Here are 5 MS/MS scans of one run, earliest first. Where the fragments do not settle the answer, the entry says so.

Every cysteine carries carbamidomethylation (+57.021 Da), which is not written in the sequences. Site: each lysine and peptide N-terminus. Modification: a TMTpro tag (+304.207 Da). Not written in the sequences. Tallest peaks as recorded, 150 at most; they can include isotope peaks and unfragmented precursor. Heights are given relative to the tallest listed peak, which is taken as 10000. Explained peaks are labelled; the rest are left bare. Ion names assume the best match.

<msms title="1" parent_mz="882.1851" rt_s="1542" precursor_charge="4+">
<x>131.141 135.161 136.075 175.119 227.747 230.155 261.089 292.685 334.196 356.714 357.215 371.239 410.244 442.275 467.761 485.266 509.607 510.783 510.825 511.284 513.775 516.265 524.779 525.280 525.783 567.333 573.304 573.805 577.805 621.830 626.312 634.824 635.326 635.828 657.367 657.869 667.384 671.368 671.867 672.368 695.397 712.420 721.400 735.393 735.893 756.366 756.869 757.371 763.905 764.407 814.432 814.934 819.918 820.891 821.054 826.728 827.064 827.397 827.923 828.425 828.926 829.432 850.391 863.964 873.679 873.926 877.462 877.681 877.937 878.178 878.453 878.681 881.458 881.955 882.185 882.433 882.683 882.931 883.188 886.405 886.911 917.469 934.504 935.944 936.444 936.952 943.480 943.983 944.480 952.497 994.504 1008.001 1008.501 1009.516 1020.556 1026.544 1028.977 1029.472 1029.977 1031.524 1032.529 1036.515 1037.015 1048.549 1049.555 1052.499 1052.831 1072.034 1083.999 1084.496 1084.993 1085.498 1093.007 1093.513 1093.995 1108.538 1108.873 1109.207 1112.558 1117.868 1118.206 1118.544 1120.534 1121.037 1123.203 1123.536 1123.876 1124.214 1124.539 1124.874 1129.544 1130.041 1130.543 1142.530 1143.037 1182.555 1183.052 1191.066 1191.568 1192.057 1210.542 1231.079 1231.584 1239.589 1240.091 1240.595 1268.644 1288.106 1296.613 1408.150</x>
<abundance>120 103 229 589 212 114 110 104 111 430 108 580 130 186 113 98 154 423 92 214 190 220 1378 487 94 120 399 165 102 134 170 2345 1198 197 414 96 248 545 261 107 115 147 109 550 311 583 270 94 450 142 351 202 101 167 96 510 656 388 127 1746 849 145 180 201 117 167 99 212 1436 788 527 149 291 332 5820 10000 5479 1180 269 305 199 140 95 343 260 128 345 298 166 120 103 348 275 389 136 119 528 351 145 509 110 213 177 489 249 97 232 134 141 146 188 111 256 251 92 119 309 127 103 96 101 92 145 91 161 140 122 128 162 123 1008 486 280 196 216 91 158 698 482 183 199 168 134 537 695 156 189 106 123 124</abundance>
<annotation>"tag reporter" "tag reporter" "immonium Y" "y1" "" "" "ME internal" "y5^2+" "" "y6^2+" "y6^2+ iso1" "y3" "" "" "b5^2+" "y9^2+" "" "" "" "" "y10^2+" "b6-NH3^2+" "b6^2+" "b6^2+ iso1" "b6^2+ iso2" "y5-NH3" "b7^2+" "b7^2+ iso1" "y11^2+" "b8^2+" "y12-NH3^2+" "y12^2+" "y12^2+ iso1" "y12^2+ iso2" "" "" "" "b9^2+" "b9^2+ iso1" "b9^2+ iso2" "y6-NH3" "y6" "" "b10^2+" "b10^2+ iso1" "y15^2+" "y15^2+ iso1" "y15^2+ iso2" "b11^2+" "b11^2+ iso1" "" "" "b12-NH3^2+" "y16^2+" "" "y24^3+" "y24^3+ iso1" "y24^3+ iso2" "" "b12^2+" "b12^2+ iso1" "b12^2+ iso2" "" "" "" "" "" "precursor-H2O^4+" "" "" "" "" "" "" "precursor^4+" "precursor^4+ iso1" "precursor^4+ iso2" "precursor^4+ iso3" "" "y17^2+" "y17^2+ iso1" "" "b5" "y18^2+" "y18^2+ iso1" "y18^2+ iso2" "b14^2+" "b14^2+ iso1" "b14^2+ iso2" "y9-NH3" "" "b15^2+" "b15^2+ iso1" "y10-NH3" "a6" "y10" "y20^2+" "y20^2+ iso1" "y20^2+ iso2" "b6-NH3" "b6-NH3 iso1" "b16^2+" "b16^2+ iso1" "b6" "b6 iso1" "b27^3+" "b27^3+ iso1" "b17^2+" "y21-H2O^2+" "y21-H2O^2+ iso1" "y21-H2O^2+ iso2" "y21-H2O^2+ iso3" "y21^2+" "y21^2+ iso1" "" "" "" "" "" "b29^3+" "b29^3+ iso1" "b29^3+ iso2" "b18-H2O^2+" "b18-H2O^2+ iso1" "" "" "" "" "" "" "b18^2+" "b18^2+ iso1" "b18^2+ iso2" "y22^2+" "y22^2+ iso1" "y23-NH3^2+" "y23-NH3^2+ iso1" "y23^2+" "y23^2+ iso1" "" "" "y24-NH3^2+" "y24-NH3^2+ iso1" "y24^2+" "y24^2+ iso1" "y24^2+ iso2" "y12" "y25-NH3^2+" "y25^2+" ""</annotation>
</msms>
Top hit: RP(+15.99)QYS(-18.01)NPPVQGEVMEGADNQGAGEQGRPVR
Certainty: 40%
Lower-ranked matches: none of these (prob. 60%)
Precursor neutral mass: 3524.711 Da

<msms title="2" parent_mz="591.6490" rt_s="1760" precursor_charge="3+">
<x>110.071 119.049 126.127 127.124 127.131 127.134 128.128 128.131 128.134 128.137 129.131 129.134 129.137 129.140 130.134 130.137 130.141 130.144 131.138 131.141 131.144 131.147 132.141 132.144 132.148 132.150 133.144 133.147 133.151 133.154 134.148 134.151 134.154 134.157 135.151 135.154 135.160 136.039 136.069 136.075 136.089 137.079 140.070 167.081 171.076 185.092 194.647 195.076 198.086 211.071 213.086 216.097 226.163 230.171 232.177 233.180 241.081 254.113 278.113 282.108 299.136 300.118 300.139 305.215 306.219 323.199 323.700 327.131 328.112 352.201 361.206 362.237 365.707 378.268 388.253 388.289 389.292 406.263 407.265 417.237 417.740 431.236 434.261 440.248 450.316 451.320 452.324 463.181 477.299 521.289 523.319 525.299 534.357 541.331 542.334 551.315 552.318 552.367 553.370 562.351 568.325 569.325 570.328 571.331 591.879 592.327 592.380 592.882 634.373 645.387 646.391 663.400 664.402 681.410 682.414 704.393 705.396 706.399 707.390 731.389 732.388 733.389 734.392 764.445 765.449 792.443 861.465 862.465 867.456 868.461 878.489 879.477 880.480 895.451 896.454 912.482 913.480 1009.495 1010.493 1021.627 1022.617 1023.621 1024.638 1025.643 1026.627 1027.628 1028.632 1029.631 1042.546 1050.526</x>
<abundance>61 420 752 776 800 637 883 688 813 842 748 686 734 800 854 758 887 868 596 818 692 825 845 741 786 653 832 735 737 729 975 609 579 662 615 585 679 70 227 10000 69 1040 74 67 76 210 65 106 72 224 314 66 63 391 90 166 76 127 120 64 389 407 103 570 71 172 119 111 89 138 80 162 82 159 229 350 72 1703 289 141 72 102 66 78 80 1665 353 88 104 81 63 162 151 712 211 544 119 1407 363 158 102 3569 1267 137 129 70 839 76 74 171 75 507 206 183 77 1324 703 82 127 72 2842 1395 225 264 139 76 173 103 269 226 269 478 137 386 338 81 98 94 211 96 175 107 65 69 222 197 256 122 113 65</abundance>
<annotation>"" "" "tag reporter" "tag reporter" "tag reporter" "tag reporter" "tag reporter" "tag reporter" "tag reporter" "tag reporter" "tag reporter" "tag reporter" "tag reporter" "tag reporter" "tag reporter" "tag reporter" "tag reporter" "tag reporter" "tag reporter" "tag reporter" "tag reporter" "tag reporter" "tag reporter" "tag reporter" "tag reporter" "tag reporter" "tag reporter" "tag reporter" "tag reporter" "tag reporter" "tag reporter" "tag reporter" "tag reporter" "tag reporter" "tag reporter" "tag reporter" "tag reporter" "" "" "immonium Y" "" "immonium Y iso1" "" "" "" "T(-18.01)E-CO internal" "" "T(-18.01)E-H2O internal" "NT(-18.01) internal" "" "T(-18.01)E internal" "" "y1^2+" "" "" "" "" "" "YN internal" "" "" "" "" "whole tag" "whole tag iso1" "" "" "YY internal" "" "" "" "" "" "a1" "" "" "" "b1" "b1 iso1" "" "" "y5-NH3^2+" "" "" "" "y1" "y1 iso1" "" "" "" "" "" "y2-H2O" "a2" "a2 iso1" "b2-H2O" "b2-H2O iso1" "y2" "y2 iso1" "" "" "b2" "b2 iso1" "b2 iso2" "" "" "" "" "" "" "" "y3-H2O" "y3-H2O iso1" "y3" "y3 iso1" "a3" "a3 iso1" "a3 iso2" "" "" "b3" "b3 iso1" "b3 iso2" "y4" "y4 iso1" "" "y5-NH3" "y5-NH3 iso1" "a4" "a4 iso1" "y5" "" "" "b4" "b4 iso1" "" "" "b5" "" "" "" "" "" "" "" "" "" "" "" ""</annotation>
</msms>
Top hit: TYYYNT(-18.01)ETK
Certainty: 60%
Lower-ranked matches: TYYYNTE(-18.01)TK (prob. 25%)
From protein: Pre-mRNA-processing factor 40 homolog A (PRPF40A, O75400); Precursor neutral mass: 1771.925 Da

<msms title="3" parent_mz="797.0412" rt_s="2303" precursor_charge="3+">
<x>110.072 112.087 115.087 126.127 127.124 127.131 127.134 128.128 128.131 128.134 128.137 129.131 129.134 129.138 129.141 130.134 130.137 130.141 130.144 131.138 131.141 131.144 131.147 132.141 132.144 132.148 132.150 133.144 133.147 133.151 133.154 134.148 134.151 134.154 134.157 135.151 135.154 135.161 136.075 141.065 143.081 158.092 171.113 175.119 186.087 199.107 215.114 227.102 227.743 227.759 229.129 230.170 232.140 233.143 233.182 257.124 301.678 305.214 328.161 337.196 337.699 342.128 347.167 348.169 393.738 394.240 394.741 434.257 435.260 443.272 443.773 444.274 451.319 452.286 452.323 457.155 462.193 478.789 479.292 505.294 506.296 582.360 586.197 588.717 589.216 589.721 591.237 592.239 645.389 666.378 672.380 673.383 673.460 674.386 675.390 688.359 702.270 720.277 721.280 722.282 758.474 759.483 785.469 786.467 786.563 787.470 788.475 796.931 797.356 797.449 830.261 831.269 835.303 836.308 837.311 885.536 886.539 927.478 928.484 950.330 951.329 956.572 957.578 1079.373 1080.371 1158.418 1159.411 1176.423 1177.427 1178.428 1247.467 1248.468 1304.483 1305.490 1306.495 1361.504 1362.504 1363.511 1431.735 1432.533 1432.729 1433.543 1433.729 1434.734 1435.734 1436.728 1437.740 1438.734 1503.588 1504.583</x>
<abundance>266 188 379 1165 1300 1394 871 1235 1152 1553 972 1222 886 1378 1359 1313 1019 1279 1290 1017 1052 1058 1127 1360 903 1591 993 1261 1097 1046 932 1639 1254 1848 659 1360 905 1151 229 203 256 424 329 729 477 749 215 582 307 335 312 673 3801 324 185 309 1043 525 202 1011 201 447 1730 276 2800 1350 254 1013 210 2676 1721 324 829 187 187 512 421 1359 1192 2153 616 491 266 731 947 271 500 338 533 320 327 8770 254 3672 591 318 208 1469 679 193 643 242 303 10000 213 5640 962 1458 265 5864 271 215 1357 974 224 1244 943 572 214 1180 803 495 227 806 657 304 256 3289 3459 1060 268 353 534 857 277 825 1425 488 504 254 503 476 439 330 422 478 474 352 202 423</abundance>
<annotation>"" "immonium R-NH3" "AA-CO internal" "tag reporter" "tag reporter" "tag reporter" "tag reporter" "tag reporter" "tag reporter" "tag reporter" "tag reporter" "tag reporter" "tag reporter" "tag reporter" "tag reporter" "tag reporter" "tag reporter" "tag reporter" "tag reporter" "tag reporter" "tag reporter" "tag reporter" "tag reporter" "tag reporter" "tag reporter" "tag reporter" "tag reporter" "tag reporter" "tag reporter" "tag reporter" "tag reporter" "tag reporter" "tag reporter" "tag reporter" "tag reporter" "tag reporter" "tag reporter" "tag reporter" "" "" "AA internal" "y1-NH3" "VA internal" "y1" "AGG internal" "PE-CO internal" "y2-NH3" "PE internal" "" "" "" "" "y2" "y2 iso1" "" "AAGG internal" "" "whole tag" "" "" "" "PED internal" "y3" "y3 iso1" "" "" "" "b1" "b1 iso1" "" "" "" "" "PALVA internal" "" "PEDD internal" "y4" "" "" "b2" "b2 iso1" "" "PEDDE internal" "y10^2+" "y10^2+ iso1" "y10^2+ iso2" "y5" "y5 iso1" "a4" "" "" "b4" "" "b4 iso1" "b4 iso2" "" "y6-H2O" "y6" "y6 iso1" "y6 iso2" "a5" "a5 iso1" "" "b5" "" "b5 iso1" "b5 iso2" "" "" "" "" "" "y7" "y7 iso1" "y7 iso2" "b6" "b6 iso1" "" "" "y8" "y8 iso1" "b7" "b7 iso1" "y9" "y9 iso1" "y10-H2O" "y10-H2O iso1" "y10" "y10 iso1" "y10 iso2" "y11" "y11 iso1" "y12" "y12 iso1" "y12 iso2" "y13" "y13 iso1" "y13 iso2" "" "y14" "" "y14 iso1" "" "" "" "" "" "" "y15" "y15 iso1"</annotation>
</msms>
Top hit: EAPALVAAGGAPEDDEEDDGR at M+1
Certainty: 99%
Lower-ranked matches: none found
Matched intensity: 79%; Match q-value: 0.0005; From protein: Protein DENND6A (DENND6A, Q8IWF6); Precursor neutral mass: 2388.102 Da (M+1 peak)

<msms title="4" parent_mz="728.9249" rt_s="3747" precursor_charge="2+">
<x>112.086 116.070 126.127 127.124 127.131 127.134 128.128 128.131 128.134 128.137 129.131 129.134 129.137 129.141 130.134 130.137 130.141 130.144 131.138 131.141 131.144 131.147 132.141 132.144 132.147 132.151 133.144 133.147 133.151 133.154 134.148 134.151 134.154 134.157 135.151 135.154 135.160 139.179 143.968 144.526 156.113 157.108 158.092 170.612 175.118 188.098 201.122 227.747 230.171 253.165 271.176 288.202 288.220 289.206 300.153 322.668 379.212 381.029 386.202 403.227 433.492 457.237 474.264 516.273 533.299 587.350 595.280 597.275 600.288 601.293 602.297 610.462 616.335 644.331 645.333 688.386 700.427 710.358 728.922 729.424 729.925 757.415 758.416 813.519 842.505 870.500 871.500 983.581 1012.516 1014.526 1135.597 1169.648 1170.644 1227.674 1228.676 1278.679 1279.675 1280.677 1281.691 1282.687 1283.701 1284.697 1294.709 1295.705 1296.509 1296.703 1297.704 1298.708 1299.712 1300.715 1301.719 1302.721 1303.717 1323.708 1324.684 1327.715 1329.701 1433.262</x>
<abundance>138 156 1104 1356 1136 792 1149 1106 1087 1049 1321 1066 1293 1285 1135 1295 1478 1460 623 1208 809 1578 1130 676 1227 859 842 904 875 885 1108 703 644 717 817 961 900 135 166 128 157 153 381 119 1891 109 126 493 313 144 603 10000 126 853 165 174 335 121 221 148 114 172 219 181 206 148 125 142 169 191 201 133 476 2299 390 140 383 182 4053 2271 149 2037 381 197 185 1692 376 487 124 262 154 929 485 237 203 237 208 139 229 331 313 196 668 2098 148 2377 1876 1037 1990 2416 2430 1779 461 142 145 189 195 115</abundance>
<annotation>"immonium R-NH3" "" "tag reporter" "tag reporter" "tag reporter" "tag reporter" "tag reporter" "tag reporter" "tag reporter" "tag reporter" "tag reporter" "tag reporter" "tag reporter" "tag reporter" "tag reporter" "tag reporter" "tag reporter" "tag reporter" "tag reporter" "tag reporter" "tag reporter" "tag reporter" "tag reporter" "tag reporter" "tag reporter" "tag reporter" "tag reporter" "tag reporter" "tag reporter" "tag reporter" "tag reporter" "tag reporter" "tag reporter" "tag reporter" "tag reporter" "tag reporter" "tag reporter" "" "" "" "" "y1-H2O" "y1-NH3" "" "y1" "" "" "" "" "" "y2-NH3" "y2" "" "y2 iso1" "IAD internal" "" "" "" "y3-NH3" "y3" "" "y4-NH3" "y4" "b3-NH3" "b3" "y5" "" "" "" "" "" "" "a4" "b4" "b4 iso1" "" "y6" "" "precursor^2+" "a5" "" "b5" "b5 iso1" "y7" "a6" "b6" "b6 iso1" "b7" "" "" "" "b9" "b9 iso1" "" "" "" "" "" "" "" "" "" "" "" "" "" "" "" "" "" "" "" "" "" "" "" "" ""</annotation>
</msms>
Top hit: NGGQ(-17.03)ILIADLR
Certainty: 50%
Lower-ranked matches: N(-17.03)GGQILIADLR (prob. 25%); none of these (prob. 25%)
Precursor neutral mass: 1455.835 Da

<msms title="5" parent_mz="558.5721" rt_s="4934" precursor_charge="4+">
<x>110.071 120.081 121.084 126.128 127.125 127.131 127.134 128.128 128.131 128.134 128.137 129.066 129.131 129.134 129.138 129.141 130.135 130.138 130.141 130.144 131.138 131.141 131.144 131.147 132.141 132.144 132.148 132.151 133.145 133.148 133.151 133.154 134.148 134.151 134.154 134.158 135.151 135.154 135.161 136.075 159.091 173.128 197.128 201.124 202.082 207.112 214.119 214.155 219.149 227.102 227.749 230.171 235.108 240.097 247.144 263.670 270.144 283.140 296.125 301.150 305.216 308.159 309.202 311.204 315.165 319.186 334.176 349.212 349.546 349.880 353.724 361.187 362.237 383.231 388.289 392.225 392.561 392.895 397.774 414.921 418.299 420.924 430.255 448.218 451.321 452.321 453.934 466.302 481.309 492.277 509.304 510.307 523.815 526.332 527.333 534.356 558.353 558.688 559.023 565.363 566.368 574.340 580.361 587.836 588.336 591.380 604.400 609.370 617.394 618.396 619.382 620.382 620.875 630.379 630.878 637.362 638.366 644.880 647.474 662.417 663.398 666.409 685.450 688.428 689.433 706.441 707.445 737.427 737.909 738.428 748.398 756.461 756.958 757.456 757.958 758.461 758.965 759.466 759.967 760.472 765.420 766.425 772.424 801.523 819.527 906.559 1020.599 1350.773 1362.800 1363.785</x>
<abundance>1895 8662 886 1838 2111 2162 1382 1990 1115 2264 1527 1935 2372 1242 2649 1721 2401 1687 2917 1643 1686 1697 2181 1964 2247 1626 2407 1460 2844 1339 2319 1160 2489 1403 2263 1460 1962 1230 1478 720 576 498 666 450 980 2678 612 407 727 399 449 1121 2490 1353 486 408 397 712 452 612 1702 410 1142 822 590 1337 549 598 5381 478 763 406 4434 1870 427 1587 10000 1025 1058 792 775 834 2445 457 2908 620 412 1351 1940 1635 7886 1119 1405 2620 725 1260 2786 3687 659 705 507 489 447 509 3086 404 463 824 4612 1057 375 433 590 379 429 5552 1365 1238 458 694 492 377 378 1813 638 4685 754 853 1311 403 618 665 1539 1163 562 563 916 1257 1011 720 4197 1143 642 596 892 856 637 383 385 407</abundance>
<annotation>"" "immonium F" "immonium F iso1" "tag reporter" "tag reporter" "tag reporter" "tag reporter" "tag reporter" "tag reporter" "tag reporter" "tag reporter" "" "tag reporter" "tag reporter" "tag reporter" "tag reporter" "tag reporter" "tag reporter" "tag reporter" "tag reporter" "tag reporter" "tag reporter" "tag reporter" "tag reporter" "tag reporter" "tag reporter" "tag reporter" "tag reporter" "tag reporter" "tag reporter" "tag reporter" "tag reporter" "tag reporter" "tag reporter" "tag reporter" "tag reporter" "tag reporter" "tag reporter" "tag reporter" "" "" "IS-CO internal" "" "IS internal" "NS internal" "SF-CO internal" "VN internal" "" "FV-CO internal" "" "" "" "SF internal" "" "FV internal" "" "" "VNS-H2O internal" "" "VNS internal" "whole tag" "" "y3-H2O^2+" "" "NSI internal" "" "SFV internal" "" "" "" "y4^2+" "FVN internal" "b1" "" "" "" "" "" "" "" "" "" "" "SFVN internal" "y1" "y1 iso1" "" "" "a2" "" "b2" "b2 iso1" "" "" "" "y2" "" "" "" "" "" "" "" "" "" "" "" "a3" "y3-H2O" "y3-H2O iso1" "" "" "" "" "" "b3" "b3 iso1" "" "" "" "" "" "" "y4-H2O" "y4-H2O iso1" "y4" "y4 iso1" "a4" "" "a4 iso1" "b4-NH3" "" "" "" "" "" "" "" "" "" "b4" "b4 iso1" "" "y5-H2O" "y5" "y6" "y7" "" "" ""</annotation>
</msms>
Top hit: GFQQISFVNSIATT(-18.01)K
Certainty: 85%
Lower-ranked matches: none of these (prob. 15%)
Mass error: -0.6 ppm; Matched intensity: 64%; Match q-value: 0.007; From protein: DNA topoisomerase 2-beta (TOP2B, Q02880); Precursor neutral mass: 2230.259 Da

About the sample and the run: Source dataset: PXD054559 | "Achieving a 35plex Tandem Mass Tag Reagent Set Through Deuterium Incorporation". Organism: Homo sapiens. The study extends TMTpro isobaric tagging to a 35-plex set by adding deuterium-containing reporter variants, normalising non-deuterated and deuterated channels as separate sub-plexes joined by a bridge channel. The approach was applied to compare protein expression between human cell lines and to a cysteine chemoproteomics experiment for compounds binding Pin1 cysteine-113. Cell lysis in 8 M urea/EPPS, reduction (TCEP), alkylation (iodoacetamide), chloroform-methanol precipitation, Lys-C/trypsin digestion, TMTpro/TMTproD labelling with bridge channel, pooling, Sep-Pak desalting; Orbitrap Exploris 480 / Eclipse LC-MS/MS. The proteins underwent trypsin digestion. Fragmentation method: HCD.